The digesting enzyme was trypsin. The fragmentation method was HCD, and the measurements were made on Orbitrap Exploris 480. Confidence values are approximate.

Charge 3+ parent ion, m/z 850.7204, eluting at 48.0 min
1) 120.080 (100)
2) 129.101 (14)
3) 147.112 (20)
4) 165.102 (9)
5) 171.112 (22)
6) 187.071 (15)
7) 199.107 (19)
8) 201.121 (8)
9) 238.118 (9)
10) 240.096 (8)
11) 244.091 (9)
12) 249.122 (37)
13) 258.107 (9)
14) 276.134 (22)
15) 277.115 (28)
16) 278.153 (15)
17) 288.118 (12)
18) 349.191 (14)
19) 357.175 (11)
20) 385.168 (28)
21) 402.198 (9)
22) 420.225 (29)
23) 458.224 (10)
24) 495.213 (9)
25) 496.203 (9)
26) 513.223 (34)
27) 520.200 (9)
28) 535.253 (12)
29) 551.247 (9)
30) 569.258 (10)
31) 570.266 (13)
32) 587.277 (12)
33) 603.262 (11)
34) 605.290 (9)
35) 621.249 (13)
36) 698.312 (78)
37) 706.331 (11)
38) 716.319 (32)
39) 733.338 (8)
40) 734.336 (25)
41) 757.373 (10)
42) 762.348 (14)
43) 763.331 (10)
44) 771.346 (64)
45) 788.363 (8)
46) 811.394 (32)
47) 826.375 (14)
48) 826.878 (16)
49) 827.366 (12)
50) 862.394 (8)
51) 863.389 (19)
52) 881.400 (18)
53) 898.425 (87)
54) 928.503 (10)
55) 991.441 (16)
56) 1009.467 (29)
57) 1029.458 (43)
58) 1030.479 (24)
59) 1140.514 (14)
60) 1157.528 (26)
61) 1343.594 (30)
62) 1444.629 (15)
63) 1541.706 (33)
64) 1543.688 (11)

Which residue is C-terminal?
K = lysine.

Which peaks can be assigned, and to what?
147.112 -> y1 +K, 278.153 -> y2 +M, 349.191 -> y3 +A, 420.225 -> y4 +A, 535.253 -> y5 +D, 698.312 -> y6 +Y, 811.394 -> y7 +I, 898.425 -> y8 +S, 1029.458 -> y9 +M, 1157.528 -> y10 +Q, 1343.594 -> y12 +GE, 1444.629 -> y13 +T, 1541.706 -> y14 +P, 771.346 -> y14 2+, 277.115 -> b2 +FE, 520.200 -> b5 +GGE, 621.249 -> b6 +T, 734.336 -> b7 +L, 881.400 -> b8 +F, 1009.467 -> b9 +Q, 129.101 -> y1-H2O, 1140.514 -> y10-NH3, 570.266 -> y10-H2O 2+, 762.348 -> y14-H2O 2+, 826.375 -> y15-H2O 2+, 826.878 -> y15-NH3 2+, 716.319 -> b7-H2O, 863.389 -> b8-H2O, 991.441 -> b9-H2O, 249.122 -> a2, 171.112 -> int PT-CO, 187.071 -> int EG, 199.107 -> int PT, 201.121 -> int SI, 240.096 -> int EQ-H2O, 244.091 -> int EGG, 258.107 -> int EQ, 276.134 -> int FQ, 288.118 -> int GET, 385.168 -> int PTGE, 120.080 -> imm(F)

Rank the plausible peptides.
FEGGETLFQPTGEQMSIYDAAMK
Probability correct: 99%
Runners-up: -